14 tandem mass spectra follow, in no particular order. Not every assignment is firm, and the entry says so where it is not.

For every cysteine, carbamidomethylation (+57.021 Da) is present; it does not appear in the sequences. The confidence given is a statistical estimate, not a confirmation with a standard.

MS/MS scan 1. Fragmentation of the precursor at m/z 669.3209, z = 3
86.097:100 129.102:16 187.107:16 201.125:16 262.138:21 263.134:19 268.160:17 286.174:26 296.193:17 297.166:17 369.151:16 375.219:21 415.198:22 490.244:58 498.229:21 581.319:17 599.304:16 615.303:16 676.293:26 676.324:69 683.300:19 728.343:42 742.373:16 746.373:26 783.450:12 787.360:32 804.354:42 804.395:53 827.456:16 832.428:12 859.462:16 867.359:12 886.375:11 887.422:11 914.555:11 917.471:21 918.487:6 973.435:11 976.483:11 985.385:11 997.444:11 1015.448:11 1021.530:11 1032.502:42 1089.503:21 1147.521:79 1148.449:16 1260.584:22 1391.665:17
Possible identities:
1. VSVLESMIDDLQWDIDK 99%
Mods: none; Bond coverage: 13 of 16; Protein match: E3 ubiquitin-protein ligase BRE1A (RNF20, Q5VTR2); Observed mass: 2004.941 Da; Order taken from the database: V1-S2, E5-S6, D16-K17
What each peak is:
imm(L/I) 86.097
y1-H2O+ 129.102
b2+ 187.107
y2+ 262.138
b3-H2O+ 268.160
b3+ 286.174
y3+ 375.219
int WDI 415.198
y4+ 490.244
y5+ 676.324
b7+ 746.373
y6-NH3+ 787.360
y13++ 804.354
y6+ 804.395
b8+ 859.462
y7+ 917.471
y8-NH3+ 1015.448
y8+ 1032.502
b10+ 1089.503
y9+ 1147.521
y10+ 1260.584
y11+ 1391.665

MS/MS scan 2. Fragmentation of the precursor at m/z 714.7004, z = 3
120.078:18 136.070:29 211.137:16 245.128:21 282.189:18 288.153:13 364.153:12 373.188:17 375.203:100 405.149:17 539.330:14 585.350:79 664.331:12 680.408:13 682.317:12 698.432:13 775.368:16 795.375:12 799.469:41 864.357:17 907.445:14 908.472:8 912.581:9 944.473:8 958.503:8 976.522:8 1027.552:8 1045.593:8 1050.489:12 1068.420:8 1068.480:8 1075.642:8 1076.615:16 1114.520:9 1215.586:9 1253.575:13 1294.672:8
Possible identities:
1. ISVTFDPFCYLTLPLPMK 90%
Mods: only the fixed ones; Bond coverage: 6 of 17; Protein match: Ubiquitin carboxyl-terminal hydrolase 15 (USP15, Q9Y4E8); Observed mass: 2141.079 Da; Order taken from the database: I1-F8, Y10-L11, P14-L15, P16-K18
What each peak is:
imm(F) 120.078
int PF 245.128
int SVT 288.153
int TFD 364.153
y3+ 375.203
y5+ 585.350
y6+ 698.432
y7+ 799.469
b8+ 907.445
y9+ 1075.642

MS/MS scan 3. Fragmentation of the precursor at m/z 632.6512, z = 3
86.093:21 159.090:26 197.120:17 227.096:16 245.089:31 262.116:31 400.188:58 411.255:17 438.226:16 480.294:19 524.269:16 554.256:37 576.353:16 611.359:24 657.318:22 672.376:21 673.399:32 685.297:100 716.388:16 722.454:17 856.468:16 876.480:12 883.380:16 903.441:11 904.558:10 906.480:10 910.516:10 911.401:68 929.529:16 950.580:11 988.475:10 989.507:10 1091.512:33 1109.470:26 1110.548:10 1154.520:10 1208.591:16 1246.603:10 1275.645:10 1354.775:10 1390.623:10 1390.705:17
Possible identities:
1. RGADPGMPEPTVLSLLWG 90%
Mods: none; Bond coverage: 6 of 17; Protein match: Mitochondrial import receptor subunit TOM7 homolog (TOMM7, Q9P0U1); Observed mass: 1894.932 Da; Order taken from the database: R1-D4, P5-G6, P8-E9, P10-V12, L13-L16, W17-G18
What each peak is:
imm(L/I) 86.093
imm(W) 159.090
y2+ 262.116
b4+ 400.188
int PTVL 411.255
int PEPTV 524.269
b6+ 554.256
b7+ 685.297
b9+ 911.401
b11-H2O+ 1091.512
b12+ 1208.591
b14-H2O+ 1390.705

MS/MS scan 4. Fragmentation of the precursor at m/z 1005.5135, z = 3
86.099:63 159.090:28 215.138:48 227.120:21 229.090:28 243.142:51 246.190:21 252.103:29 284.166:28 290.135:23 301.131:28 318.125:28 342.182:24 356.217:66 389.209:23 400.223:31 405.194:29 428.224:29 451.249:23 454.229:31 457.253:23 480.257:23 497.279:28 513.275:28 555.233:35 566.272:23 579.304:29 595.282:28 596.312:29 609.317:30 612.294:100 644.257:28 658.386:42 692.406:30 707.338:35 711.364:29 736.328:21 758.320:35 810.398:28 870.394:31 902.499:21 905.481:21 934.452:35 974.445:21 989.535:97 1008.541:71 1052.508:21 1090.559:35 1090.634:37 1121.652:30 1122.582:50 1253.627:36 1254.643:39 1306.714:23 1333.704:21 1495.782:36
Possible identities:
1. EILAPSVNVDPVVWNQYTSMLNGGLAVK 60%
Observed mass: 3013.519 Da
What each peak is:
imm(L/I) 86.099
imm(W) 159.090
a2+ 215.138
int NGG 229.090
b3+ 356.217
int PSVNVD 612.294
y7+ 658.386
b7-H2O+ 692.406
y9+ 902.499
y10+ 989.535
y14+ 1495.782

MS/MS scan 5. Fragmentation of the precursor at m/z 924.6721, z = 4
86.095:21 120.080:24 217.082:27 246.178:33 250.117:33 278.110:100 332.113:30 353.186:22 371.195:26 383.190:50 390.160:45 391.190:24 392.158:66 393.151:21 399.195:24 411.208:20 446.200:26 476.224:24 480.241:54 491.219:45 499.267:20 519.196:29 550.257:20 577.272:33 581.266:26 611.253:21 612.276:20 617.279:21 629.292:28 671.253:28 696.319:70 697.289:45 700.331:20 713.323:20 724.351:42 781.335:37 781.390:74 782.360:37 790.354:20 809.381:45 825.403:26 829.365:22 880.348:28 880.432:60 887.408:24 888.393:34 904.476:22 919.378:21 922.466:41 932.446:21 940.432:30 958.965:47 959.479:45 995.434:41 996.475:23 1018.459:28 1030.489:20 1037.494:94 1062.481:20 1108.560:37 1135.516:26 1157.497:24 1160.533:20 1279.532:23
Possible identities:
1. NYNVPYEPDSVVMAEAPPGVETDLIDVGFTDDVK 90%
Mods: none; Bond coverage: 11 of 33; Protein match: IST1 homolog (IST1, P53990); Observed mass: 3694.659 Da; Order taken from the database: N1-Y2, P5-A16, P17-L24, I25-D26, V33-K34
What each peak is:
imm(L/I) 86.095
imm(F) 120.080
y2+ 246.178
a2+ 250.117
b2+ 278.110
int PGVE 383.190
int PYE 390.160
y7++ 391.190
b3+ 392.158
y4+ 476.224
int PPGVE 480.241
b4+ 491.219
y5+ 577.272
int PDSVVM 629.292
y6+ 724.351
y8+ 880.432
y18++ 958.965
y10+ 1108.560

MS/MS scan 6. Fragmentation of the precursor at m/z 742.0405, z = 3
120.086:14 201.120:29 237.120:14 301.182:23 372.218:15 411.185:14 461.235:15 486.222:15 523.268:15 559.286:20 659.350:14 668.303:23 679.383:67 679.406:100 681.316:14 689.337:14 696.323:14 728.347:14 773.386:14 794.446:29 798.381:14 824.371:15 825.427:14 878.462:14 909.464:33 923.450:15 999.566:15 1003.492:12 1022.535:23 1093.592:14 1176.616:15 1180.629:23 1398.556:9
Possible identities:
1. DLQESISSAISALDDPPLAGPK 90%
Mods: none; Bond coverage: 9 of 21; Protein match: Proline-rich protein 12 (PRR12, Q9ULL5); Observed mass: 2223.100 Da; Order taken from the database: D1-E4, S5-I10, P16-L18, G20-K22
What each peak is:
a2+ 201.120
y3+ 301.182
y4+ 372.218
b4+ 486.222
y7+ 679.406
y8+ 794.446
y9+ 909.464
y10+ 1022.535
y11+ 1093.592
y12+ 1180.629

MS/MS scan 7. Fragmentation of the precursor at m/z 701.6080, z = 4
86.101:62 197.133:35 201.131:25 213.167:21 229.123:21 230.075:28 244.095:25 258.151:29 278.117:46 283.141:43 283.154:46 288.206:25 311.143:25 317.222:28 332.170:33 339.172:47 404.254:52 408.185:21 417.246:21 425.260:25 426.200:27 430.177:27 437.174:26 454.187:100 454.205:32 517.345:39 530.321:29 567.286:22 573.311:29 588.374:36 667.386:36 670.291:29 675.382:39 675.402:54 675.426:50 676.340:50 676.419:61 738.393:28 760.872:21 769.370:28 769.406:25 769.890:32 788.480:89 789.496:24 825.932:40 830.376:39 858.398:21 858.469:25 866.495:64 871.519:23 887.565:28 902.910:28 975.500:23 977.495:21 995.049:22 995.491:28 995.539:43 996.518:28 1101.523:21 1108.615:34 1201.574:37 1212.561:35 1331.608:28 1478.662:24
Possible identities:
1. FYYNVESCGSLRPETIVLSALSGLK 90%
Mods: only the fixed ones; Bond coverage: 9 of 24; Protein match: DNA-directed RNA polymerase II subunit RPB3 (POLR2C, P19387); Observed mass: 2802.403 Da; Order taken from the database: F1-Y2, Y3-N4, V5-I16, G23-K25
What each peak is:
a2+ 283.141
b2+ 311.143
y3+ 317.222
y4+ 404.254
y5+ 517.345
y6+ 588.374
b5-NH3+ 670.291
y7+ 675.402
y8+ 788.480
y9+ 887.565
y21++ 1108.615

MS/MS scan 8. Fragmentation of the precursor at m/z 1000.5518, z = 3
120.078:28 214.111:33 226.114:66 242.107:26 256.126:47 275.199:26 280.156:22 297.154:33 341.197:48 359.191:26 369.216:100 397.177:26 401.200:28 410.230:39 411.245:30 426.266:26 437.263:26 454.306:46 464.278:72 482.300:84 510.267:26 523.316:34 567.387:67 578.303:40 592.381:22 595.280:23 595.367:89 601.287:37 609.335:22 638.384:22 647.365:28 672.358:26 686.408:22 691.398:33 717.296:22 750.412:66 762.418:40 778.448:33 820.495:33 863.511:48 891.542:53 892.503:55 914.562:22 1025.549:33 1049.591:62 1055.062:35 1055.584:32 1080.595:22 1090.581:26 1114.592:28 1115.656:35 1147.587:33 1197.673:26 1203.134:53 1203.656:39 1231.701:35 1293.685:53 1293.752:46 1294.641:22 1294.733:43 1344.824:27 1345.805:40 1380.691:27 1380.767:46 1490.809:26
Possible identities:
1. LPSALLPQAPGSVLFQSPFSTVALDTSKK 90%
Mods: none; Bond coverage: 10 of 28; Protein match: Sal-like protein 4 (SALL4, Q9UJQ4); Observed mass: 2998.634 Da; Order taken from the database: L1-A4, P7-Q8, P10-V13, L14-S17, P18-F19, S20-A23, D25-K29
What each peak is:
int PQA 297.154
int STVA 359.191
b4+ 369.216
int ALDT 401.200
a5+ 454.306
b5-H2O+ 464.278
b5+ 482.300
y5+ 578.303
y12++ 647.365
y6+ 691.398
b8+ 820.495
b9+ 891.542
y10+ 1049.591
y20++ 1055.062
y21++ 1090.581
y23++ 1203.134
b13+ 1231.701
y12+ 1293.685
y14-H2O+ 1490.809

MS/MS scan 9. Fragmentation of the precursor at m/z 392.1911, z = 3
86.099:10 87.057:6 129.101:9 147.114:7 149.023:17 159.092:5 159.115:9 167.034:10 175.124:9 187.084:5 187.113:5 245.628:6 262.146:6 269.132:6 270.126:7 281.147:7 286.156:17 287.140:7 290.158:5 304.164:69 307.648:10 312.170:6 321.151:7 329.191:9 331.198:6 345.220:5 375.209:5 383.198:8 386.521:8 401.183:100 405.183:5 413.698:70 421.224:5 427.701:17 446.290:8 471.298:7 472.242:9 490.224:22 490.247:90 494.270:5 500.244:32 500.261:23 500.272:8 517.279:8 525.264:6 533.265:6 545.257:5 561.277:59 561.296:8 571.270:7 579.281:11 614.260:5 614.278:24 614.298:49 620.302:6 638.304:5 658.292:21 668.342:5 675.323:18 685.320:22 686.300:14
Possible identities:
1. REDVNAWER 99%
Mods: none; Bond coverage: 7 of 8; Protein match: Alpha-aminoadipic semialdehyde synthase, mitochondrial (AASS, Q9UDR5); Observed mass: 1173.551 Da; Order taken from the database: R1-E2
What each peak is:
imm(N) 87.057
imm(W) 159.092
y1+ 175.124
y3++ 245.628
b2-NH3+ 269.132
y4++ 281.147
b2+ 286.156
y2-NH3+ 287.140
y2+ 304.164
b5++ 307.648
precursor-NH3+++ 386.521
b3+ 401.183
b7-NH3++ 427.701
y3-H2O+ 472.242
y3+ 490.247
b4+ 500.244
y4+ 561.277
b5+ 614.298
y5-NH3+ 658.292
y5+ 675.323
b6+ 685.320

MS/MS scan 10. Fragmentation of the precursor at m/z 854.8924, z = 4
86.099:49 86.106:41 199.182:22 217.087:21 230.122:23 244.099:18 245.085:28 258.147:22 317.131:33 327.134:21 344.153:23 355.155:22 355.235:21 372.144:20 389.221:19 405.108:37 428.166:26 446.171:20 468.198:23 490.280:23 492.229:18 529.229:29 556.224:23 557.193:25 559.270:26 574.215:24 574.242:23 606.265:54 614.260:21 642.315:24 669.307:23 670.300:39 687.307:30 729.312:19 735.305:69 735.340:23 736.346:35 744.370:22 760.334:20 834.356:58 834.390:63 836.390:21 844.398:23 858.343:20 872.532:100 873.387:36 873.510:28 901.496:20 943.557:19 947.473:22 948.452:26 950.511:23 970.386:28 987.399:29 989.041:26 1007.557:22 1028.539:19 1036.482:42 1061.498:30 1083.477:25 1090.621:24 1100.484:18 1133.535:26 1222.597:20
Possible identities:
1. QMGQEIGNELDEQNEIIDDLANLVENTDEK 90%
Mods: none; Bond coverage: 11 of 29; Protein match: Syntaxin-8 (STX8, Q9UNK0); Observed mass: 3415.540 Da; Order taken from the database: Q1-G3, Q4-E5, G7-E9, D11-A21, T27-K30
What each peak is:
imm(L/I) 86.099
y2-H2O+ 258.147
b3+ 317.131
b4-NH3+ 428.166
y4+ 492.229
b5-H2O+ 556.224
b5-NH3+ 557.193
b5+ 574.215
y5+ 606.265
b6-H2O+ 669.307
b6+ 687.307
y6+ 735.305
y7+ 834.390
y8+ 947.473
b9-NH3+ 970.386
b9+ 987.399
y9+ 1061.498
b10-NH3+ 1083.477
b10+ 1100.484

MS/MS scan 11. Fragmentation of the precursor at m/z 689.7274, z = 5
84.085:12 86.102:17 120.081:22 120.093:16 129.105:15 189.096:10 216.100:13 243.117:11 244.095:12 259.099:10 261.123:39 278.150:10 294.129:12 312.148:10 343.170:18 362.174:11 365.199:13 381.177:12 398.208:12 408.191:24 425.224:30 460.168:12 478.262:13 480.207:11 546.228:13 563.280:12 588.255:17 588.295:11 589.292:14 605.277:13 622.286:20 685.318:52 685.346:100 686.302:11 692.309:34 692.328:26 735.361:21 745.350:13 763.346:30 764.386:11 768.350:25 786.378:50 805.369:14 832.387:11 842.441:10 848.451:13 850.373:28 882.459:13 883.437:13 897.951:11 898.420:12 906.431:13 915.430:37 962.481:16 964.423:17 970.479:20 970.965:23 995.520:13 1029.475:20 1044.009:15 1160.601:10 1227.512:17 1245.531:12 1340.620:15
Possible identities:
1. KASFEEASNQLINHIEQFLDTNETPYFMK 90%
Mods: none; Bond coverage: 13 of 28; Protein match: X-ray repair cross-complementing protein 5 (XRCC5, P13010); Observed mass: 3443.601 Da; Order taken from the database: K1-E5, A7-N9, Q10-Q17, D20-T21, M28-K29
What each peak is:
imm(F) 120.081
y2-NH3+ 261.123
y2+ 278.150
y5++ 343.170
y3-NH3+ 408.191
y3+ 425.224
int DTNE 460.168
b5+ 563.280
y4+ 588.295
y5+ 685.346
b6+ 692.328
b7-H2O+ 745.350
y6+ 786.378
b8-H2O+ 832.387
b16-NH3++ 897.951
y7+ 915.430
b9+ 964.423
b17++ 970.479
y8+ 1029.475
b18++ 1044.009
y10-H2O+ 1227.512
y10+ 1245.531
y11-H2O+ 1340.620

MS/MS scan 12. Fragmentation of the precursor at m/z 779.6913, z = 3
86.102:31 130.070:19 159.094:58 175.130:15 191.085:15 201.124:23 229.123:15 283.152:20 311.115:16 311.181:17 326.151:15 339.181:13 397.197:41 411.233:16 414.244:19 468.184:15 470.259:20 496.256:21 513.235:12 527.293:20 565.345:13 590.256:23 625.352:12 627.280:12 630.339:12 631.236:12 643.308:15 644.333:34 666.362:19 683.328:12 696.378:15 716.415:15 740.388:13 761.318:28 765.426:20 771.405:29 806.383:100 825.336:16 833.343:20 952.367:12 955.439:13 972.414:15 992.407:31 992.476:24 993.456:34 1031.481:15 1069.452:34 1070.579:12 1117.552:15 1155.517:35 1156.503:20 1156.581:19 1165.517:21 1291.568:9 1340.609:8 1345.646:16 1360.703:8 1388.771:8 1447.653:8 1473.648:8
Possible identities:
1. VEPLGEDNSGALYWYFYGTR 90%
Mods: none; Bond coverage: 6 of 19; Protein match: Chromatin remodeling regulator CECR2 (CECR2, Q9BXF3); Observed mass: 2336.052 Da; Order taken from the database: V1-E2, P3-L12, Y17-R20
What each peak is:
imm(W) 159.094
a2+ 201.124
b2+ 229.123
y4+ 496.256
y5+ 643.308
y6+ 806.383
y7+ 992.476
y8+ 1155.517
b12-NH3+ 1165.517
b13+ 1345.646

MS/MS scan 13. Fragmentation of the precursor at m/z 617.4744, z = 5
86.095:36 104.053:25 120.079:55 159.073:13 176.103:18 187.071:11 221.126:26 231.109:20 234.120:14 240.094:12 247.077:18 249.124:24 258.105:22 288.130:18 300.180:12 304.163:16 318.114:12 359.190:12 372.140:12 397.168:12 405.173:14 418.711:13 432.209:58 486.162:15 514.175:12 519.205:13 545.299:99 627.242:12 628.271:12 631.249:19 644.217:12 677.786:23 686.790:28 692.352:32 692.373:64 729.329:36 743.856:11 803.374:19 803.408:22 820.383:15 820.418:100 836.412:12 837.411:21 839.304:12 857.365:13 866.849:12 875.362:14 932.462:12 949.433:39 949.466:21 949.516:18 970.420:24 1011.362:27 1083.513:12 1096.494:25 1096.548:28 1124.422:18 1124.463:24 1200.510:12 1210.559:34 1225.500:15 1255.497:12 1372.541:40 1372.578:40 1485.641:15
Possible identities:
1. FTLDCTHPVEDGIMDAANFEQFLQER 90%
Mods: only the fixed ones; Bond coverage: 13 of 25; Protein match: Large ribosomal subunit protein eL22 (RPL22, P35268); Observed mass: 3082.336 Da; Order taken from the database: F1-T2, L3-H7, P8-E10, D11-G12, M14-A17, E25-R26
What each peak is:
imm(L/I) 86.095
imm(M) 104.053
imm(F) 120.079
int DA 187.071
a2+ 221.126
b2-H2O+ 231.109
int EQ-H2O 240.094
b2+ 249.124
int EQ 258.105
y2+ 304.163
int FEQ 405.173
y3+ 432.209
y4+ 545.299
b12-H2O++ 677.786
b12++ 686.790
y5+ 692.373
y6-NH3+ 803.408
y6+ 820.418
b7-H2O+ 857.365
b7+ 875.362
y7-NH3+ 932.462
y7+ 949.466
y19-NH3++ 1096.494
y8+ 1096.548
b10+ 1200.510
y9+ 1210.559
b12+ 1372.578
b13+ 1485.641

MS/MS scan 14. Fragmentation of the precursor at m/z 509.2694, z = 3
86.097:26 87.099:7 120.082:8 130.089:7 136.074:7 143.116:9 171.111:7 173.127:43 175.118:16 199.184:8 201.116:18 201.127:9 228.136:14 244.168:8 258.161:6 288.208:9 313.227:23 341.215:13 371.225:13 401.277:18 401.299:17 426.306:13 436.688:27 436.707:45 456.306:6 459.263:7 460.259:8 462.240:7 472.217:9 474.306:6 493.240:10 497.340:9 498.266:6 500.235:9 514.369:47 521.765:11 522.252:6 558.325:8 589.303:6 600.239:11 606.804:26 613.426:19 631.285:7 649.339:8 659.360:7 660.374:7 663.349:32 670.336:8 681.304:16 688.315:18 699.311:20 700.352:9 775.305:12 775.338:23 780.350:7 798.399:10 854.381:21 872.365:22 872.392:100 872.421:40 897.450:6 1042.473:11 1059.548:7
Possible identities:
1. SLLGLGLPSGGFHDR 99%
Mods: none; Bond coverage: 10 of 14; Protein match: Arf-GAP with Rho-GAP domain, ANK repeat and PH domain-containing protein 1 (ARAP1, Q96P48); Observed mass: 1524.786 Da; Order taken from the database: S1-L2, G11-D14
What each peak is:
imm(L/I) 86.097
imm(F) 120.082
int LG-CO 143.116
int LG 171.111
a2+ 173.127
y1+ 175.118
b2+ 201.127
int LGLG 341.215
b4+ 371.225
y8++ 436.707
y9++ 493.240
y10++ 521.765
y12++ 606.804
y5+ 631.285
y13++ 663.349
y6+ 688.315
y7+ 775.338
y8-H2O+ 854.381
y8+ 872.392

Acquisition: Sample from Homo sapiens. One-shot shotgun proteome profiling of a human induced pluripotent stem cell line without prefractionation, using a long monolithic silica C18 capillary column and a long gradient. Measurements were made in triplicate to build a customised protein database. Tryptic digest of 4 µg cell lysate injected directly onto a 2 m, 100 µm i.d. monolithic silica C18 capillary column; 8 h gradient at 500 nL/min; TripleTOF 5600. Peptides were generated by digestion with trypsin. Recorded on TripleTOF 5600.